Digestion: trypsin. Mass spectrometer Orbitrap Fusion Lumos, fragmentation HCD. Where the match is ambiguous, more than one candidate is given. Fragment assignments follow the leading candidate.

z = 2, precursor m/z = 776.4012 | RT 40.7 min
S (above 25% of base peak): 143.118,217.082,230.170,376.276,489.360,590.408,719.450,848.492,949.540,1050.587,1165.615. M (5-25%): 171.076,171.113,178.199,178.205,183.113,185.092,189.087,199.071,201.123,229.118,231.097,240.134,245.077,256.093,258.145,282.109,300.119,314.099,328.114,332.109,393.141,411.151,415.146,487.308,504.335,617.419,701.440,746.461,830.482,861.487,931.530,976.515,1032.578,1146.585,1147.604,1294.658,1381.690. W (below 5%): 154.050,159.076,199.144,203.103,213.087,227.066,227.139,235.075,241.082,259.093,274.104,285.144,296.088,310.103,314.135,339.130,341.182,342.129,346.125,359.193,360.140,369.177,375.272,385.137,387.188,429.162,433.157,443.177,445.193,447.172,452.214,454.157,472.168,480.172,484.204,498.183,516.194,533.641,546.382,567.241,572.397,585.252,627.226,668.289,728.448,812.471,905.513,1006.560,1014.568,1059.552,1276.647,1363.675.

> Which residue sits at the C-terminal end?
It is lysine (K).

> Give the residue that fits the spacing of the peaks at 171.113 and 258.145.
Observed 87.032, residue mass 87.032, matched to serine (S).

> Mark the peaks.
376.276 is y1 +K(tmt), 489.360 is y2 +L, 590.408 is y3 +T, 719.450 is y4 +E, 848.492 is y5 +E, 949.540 is y6 +T, 1050.587 is y7 +T, 1165.615 is y8 +D, 1294.658 is y9 +E, 1381.690 is y10 +S, 171.113 is b2 +GL, 258.145 is b3 +S, 387.188 is b4 +E, 572.397 is y3-H2O, 701.440 is y4-H2O, 830.482 is y5-H2O, 931.530 is y6-H2O, 1032.578 is y7-H2O, 1147.604 is y8-H2O, 1276.647 is y9-H2O, 1363.675 is y10-H2O, 240.134 is b3-H2O, 369.177 is b4-H2O, 484.204 is b5-H2O, 585.252 is b6-H2O, 143.118 is a2, 359.193 is a4, 183.113 is LS-H2O internal, 185.092 is TT-H2O internal, 189.087 is SE-CO internal, 199.071 is SE-H2O internal, 201.123 is LS internal, 203.103 is TT internal, 213.087 is TE-H2O internal, 217.082 is SE internal, 227.066 is ED-H2O internal, 231.097 is TE internal, 241.082 is EE-H2O internal, 245.077 is ED internal, 259.093 is EE internal, 314.099 is SED-H2O internal, 328.114 is EDT-H2O internal, 332.109 is SED internal, 342.129 is TEE-H2O internal, 346.125 is EDT internal, 360.140 is TEE internal, 433.157 is SEDT internal, 445.193 is LSED internal, 447.172 is EDTT internal, 230.170 is whole tag

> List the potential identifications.
GLSEDTTEETLK(tmt)
Reliability: 0.99
Alternative assignments: none

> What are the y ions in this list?
y1, y2, y3, y4, y5, y6, y7, y8, y9 and y10.

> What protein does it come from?
Nucleolin (Ncl, P09405), residues 575 to 586.